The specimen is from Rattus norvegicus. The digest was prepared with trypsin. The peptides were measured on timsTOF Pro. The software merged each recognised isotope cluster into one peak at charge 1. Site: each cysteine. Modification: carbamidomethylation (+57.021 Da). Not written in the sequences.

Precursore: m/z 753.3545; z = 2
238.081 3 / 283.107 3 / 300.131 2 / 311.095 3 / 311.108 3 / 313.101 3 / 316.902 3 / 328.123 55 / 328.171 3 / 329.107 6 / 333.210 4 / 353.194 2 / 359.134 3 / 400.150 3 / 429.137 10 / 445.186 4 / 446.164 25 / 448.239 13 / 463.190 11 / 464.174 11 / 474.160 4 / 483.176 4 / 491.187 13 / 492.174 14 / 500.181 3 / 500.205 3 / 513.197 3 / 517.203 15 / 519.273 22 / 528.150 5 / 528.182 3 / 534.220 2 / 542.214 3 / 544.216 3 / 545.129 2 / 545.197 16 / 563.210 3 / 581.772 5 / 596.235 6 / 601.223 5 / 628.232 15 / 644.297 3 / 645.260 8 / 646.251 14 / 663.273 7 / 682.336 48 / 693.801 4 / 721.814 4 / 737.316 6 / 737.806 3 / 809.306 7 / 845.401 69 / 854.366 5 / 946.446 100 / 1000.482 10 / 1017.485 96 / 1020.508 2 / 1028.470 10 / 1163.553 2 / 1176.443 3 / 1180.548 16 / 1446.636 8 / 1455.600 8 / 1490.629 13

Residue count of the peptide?
13 residues.

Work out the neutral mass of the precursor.
Taking the proton mass 1.00728 off the m/z and then multiplying by 2 gives 1504.694 Da.

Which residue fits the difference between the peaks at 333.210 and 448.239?
It works out to 115.029, which fits aspartate (D) (residue mass 115.027).

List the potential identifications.
PNNYATYYADSVK
Est. probability: 0.90

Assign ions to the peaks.
946.446 [y8+]; 1017.485 [y9+]; 845.401 [y7+]; 682.336 [y6+]; 519.273 [y5+]; 1180.548 [y10+]; 448.239 [y4+]; 463.190 [int(NNYA)]; 581.772 [y10-H2O++]; 333.210 [y3+]; 513.197 [int(YYAD)]

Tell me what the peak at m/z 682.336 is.
The peak at m/z 682.336 is the ion y6+, which here means the last 6 residues (YADSVK), charge 1+.

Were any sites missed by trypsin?
No.

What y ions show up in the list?
y3, y4, y5, y6, y7, y8, y9 and y10.